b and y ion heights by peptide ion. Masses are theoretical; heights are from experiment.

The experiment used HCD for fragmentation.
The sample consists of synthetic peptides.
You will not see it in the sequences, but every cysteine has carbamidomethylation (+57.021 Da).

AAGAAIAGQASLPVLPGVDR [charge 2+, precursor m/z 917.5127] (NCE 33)
143.081 | 24 b2
175.119 | 380 y1
200.103 | 183 b3
271.140 | 329 b4
290.146 | 20 y2
342.177 | 537 b5
446.236 | 35 y4
455.261 | 242 b6
526.298 | 90 b7
543.289 | 688 y5
583.320 | 27 b8
656.373 | 135 y6
711.378 | 56 b9
755.441 | 30 y7
782.416 | 49 b10
852.494 | 1000 y8
869.448 | 35 b11
965.578 | 136 y9
1052.610 | 451 y10
1123.647 | 453 y11
1251.706 | 145 y12
1308.727 | 768 y13
1379.764 | 852 y14
1492.848 | 173 y15
1563.885 | 63 y16

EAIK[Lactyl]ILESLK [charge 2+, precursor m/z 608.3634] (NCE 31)
147.113 | 263 y1
201.087 | 444 b2
260.197 | 86 y2
347.229 | 286 y3
351.723 | 7 y6²⁺
451.781 | 162 y7²⁺
476.271 | 297 y4
508.324 | 248 y8²⁺
514.287 | 68 b4
543.842 | 23 y9²⁺
589.356 | 631 y5
627.371 | 31 b5
702.440 | 1000 y6
902.556 | 676 y7
956.530 | 3 b8
1015.640 | 148 y8
1086.677 | 7 y9

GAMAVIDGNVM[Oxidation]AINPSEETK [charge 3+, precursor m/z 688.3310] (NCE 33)
129.066 | 14 b2
147.113 | 187 y1
248.160 | 32 y2
260.106 | 216 b3
331.143 | 1000 b4
430.212 | 529 b5
543.296 | 118 b6
1135.530 | 22 y10

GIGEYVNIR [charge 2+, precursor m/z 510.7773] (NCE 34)
171.113 | 167 b2
175.119 | 126 y1
228.134 | 96 b3
288.203 | 37 y2
332.692 | 17 y5²⁺
357.177 | 10 b4
402.246 | 128 y3
501.314 | 181 y4
664.378 | 426 y5
793.420 | 94 y6
850.442 | 1000 y7

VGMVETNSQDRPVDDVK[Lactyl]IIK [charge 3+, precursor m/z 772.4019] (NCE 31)
147.113 | 366 y1
157.097 | 320 b2
260.197 | 319 y2
288.138 | 755 b3
336.736 | 1 y5²⁺
373.281 | 95 y3
387.206 | 119 b4
516.249 | 33 b5
549.824 | 5 y9²⁺
573.397 | 77 y4
609.283 | 8 b11²⁺
617.296 | 8 b6
627.874 | 136 y10²⁺
672.465 | 140 y5
685.388 | 69 y11²⁺
731.339 | 12 b7
749.417 | 72 y12²⁺
764.857 | 12 b14²⁺
787.492 | 120 y6
792.933 | 134 y13²⁺
849.955 | 245 y14²⁺
900.479 | 606 y15²⁺
902.519 | 43 y7
965.000 | 1000 y16²⁺
1014.534 | 641 y17²⁺
1028.504 | 9 b18²⁺
1080.054 | 94 y18²⁺
1098.641 | 51 y9
1108.565 | 350 y19²⁺
1217.558 | 1 b11
1254.742 | 36 y10
1314.611 | 8 b12
1369.769 | 2 y11
1413.679 | 6 b13
1528.706 | 10 b14
1643.733 | 23 b15
1698.902 | 1 y14
1799.950 | 3 y15

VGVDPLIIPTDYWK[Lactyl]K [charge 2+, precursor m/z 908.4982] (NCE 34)
147.113 | 27 y1
157.097 | 96 b2
256.166 | 51 b3
347.229 | 184 y2
371.193 | 196 b4
468.245 | 47 b5
505.253 | 13 y7²⁺
533.308 | 133 y3
581.329 | 88 b6
694.413 | 109 b7
696.372 | 139 y4
723.406 | 7 y11²⁺
807.497 | 31 b8
811.398 | 50 y5
912.446 | 44 y6
1009.499 | 1000 y7
1122.583 | 427 y8
1235.667 | 151 y9
1348.751 | 49 y10
1445.804 | 171 y11
1560.831 | 25 y12